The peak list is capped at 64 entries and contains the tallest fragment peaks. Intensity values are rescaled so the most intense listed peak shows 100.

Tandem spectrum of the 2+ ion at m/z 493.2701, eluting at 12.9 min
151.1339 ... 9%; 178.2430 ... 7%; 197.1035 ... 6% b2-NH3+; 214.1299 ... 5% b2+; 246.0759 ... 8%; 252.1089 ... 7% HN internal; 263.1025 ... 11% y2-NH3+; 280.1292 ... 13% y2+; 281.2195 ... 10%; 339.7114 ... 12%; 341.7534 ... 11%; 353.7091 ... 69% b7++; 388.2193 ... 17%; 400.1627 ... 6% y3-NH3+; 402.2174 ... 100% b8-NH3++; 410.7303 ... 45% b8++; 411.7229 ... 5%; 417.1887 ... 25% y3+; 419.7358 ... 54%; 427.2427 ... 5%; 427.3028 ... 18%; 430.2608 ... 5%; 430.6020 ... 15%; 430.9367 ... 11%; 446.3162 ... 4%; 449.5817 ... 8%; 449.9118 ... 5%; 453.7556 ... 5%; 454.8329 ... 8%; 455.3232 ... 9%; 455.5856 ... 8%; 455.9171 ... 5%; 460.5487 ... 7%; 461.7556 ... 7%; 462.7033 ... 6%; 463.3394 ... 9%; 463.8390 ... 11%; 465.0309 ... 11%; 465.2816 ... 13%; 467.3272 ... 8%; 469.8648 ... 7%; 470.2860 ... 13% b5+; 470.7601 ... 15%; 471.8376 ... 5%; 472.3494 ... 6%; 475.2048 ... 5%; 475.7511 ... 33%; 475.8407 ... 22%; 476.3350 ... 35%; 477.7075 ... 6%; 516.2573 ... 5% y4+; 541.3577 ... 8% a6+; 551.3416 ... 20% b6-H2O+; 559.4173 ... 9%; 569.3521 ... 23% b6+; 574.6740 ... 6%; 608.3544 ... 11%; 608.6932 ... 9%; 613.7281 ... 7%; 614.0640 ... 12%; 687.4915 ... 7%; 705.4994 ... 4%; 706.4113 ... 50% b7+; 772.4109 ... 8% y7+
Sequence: GRAGKVHNF (confident)
Modifications: none
Elemental formula: C43H68N16O11
Monoisotopic mass: 984.5253 Da
Error: +0.3 ppm
Intensity explained: 45%
Backbone bonds with an ion: 5 of 8
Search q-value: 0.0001
Protein match: Cytosolic phospholipase A2 (PLA2G4A, P47712)
Position in protein: 484-492
Species: Homo sapiens
Observed mass: 984.526 Da
Residues the ladder does not order: G1-R2, A3-K5

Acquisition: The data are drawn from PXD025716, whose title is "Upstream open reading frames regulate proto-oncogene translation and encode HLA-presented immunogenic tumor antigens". The material is from Homo sapiens. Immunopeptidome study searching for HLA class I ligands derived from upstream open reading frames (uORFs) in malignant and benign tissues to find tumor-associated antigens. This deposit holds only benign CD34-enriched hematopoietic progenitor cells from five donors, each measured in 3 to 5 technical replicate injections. Proteolytic digestion was not part of the sample preparation. The experiment used CID for fragmentation.